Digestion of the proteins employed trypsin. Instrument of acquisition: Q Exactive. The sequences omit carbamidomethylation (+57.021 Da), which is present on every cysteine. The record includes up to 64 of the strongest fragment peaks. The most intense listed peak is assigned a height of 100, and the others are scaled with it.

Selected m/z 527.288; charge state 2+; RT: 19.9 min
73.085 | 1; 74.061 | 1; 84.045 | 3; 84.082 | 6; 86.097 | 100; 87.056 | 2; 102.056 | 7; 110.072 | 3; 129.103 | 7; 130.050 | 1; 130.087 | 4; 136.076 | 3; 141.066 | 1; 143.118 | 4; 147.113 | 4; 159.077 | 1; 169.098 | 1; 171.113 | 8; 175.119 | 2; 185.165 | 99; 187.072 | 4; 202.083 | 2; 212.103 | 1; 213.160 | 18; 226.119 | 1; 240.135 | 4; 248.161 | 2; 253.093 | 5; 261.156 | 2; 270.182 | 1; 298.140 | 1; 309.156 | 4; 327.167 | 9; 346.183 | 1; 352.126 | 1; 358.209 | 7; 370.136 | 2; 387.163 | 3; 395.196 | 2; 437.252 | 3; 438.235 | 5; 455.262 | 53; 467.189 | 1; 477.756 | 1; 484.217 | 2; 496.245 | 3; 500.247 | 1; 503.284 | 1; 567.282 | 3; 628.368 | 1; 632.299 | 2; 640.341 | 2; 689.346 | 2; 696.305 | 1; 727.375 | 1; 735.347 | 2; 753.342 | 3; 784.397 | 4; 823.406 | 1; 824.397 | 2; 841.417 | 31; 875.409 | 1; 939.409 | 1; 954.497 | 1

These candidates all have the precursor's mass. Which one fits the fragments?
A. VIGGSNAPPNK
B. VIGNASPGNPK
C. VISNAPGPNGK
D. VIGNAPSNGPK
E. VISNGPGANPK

A fits best.

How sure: very strong, 99%
Labelled peaks: 147.11 = y(1), 261.16 = y(2), 358.21 = y(3), 455.26 = y(4), 640.34 = y(6), 727.38 = y(7), 784.40 = y(8), 841.42 = y(9), 954.50 = y(10), 477.76 = y(10)++, 213.16 = b(2), 270.18 = b(3), 129.10 = y(1)-H2O, 130.09 = y(1)-NH3, 437.25 = y(4)-H2O, 438.24 = y(4)-NH3, 823.41 = y(9)-H2O, 824.40 = y(9)-NH3, 185.17 = a(2), 143.12 = int IG-CO, 169.10 = int AP, 171.11 = int IG, 202.08 = int SN, 212.10 = int PN, 309.16 = int PPN, 84.08 = imm(K-NH3), 86.10 = imm(L/I), 87.06 = imm(N)